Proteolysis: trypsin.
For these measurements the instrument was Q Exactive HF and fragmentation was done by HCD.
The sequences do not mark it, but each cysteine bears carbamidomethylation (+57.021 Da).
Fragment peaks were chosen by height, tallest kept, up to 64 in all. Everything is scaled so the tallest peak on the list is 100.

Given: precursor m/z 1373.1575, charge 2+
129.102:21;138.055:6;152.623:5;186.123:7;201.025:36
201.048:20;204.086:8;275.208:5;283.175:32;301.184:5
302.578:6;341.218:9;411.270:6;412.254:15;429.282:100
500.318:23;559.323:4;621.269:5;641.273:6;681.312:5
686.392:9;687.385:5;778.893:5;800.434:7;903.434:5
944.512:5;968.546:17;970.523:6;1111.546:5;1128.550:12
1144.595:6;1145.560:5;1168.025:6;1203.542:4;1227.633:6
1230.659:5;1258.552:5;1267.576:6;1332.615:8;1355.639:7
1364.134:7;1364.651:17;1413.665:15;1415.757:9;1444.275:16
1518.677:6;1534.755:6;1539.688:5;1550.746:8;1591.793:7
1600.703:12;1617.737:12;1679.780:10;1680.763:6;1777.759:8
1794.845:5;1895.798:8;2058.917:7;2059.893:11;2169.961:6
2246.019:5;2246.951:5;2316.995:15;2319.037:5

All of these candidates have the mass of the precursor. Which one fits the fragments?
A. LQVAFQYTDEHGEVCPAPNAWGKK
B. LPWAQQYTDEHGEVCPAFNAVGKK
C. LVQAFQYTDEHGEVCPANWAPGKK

Choice C, LVQAFQYTDEHGEVCPANWAPGKK. b and y ions matched to peaks: 17 for A, 1 for B and 23 for C.

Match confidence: confident, 99%
Peak annotations: {"275.208": "y2", "429.282": "y4", "500.318": "y5", "686.392": "y6", "800.434": "y7", "968.546": "y9", "1128.550": "y10", "1227.633": "y11", "1550.746": "y14", "1679.780": "y15", "1794.845": "y16", "2058.917": "y18", "341.218": "b3", "412.254": "b4", "559.323": "b5", "687.385": "b6", "1332.615": "b11", "1518.677": "b13", "1617.737": "b14", "1777.759": "b15", "2059.893": "b18", "2246.019": "b19", "2316.995": "b20", "129.102": "y1-H2O", "411.270": "y4-H2O", "1111.546": "y10-NH3", "2169.961": "y19-NH3", "1258.552": "y22-NH3^2", "1600.703": "b14-NH3", "1364.134": "prec-H2O^2", "1364.651": "prec-NH3^2", "186.123": "internal GK", "283.175": "internal PGK"}